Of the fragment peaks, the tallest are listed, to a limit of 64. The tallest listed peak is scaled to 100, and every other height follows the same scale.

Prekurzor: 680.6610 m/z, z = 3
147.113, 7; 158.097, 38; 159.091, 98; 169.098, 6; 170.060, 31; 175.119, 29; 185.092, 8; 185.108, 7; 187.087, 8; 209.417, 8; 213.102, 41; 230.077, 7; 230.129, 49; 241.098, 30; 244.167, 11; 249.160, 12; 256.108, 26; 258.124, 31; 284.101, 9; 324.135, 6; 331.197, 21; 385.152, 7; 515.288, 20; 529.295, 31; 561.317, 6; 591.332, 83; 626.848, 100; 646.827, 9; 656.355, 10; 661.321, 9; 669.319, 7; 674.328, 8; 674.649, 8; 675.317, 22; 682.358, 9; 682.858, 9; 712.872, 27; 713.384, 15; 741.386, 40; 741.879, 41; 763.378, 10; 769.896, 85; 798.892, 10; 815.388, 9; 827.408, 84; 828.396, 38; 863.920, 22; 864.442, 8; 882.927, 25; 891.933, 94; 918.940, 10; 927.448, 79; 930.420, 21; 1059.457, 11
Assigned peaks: y1 +R (175.12), y4 +PWA (529.30), y10++ (591.33), y11++ +A (626.85), y12++ +D(cam) (712.87), y13++ +G (741.39), y14++ +G (769.90), y15++ +D (827.41), y16++ +E (891.93), y17++ +A (927.45), b2 +WA (258.12), y16-H2O++ (882.93), y17-NH3++ (918.94), a2 (230.13), int. AP (169.10), int. PS (185.09), int. GD(cam) (230.08), Imm-W (159.09)
Candidates, best first:
* WAEDGGD(cam)APSPSKRPWAR (prob. 70%)

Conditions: The biological source of the sample is Homo sapiens. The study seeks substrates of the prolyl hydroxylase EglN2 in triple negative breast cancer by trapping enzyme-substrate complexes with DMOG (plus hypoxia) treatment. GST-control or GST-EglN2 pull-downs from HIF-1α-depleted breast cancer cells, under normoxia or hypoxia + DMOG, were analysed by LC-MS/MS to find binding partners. Digested with trypsin. The peptide ions were fragmented by HCD; the mass spectrometer was Q Exactive.